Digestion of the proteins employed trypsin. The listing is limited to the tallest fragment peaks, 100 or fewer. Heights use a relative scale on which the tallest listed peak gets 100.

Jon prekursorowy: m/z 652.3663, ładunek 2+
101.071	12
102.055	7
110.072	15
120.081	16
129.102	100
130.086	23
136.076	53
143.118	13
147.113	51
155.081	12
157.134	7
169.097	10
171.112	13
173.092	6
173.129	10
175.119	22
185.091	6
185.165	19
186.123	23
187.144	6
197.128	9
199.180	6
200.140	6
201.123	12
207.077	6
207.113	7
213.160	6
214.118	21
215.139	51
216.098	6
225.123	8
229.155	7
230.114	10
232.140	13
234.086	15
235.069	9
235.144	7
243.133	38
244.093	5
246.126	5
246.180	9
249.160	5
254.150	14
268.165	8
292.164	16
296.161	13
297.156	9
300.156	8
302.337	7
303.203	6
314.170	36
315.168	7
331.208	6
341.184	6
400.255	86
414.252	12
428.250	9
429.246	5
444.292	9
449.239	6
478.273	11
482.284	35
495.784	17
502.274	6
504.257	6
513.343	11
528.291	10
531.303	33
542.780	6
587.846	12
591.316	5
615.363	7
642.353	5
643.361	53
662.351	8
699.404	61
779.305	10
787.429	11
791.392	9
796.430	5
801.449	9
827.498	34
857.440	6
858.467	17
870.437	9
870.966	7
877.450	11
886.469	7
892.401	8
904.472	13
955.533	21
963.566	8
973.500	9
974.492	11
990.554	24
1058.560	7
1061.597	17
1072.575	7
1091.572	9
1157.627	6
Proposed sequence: ELAYKGQ(deam)IPGVK (confidence 0.99)
Modifications: deamidation on Q7 | Molecular formula: C60H98N14O18 | Precursor error: -0.2 ppm | Explained intensity: 60% | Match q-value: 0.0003 | Order taken from the database: none
Interpreted peaks: y1 at 147.11, y2 at 246.18, y3 at 303.20, y4 at 400.26, y5 at 513.34, y7 at 699.40, y8 at 827.50, y8^2 at 414.25, y9 at 990.55, y9^2 at 495.78, y10 at 1061.60, y10^2 at 531.30, y11^2 at 587.85, b2 at 243.13, b3 at 314.17, b6 at 662.35, b7 at 791.39, b8 at 904.47, b10 at 1058.56, b11 at 1157.63, y1-18 at 129.10, y1-17 at 130.09, y2-17 at 229.16, b2-18 at 225.12, b3-18 at 296.16, b8-18 at 886.47, a1 at 102.06, a2 at 215.14, p-18^2 at 643.36, PG internal at 155.08, KG internal at 186.12, PGV internal at 254.15, IPG internal at 268.17, YK internal at 292.16, GQ(deam)I internal at 300.16, KGQ(deam) internal at 315.17, KGQ(deam)I internal at 428.25, imm(Y) at 136.08